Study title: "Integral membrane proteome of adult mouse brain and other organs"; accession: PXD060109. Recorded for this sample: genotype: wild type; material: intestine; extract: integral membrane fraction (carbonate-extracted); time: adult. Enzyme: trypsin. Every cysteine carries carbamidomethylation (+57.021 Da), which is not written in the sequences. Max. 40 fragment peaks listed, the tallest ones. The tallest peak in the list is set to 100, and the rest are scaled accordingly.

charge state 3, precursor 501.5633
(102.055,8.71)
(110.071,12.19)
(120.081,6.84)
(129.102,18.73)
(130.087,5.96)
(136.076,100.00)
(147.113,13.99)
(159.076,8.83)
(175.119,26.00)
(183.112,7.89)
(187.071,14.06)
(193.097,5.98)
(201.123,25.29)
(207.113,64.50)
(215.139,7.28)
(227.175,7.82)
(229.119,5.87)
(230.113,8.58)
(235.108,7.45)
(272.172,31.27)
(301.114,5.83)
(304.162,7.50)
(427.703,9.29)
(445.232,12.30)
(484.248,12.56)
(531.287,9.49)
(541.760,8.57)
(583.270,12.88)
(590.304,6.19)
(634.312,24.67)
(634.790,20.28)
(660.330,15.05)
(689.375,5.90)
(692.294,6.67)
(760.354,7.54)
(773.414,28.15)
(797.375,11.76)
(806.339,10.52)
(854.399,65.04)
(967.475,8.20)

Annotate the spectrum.
- imm E, 102.06
- imm Y, 136.08
- GE-CO internal, 159.08
- y1, 175.12
- GE internal, 187.07
- N(deam)I-CO internal, 201.12
- a2, 207.11
- N(deam)I internal, 229.12
- b2, 235.11
- y7++, 427.70
- y8++, 484.25
- y9++, 541.76
- y5, 634.31
- y11++, 634.79
- y6, 797.38
- y7, 854.40
- y8, 967.48

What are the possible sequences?
AYGEN(deam)IGYSEKDR [secure, 99%]

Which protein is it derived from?
Sodium/potassium-transporting ATPase subunit beta-1 (Atp1b1, P14094), residues 279 to 291.

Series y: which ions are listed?
y1, y5, y6, y7, y8, y9 and y11.

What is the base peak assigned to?
m/z 136.076 is due to imm Y, that is, the immonium ion of tyrosine.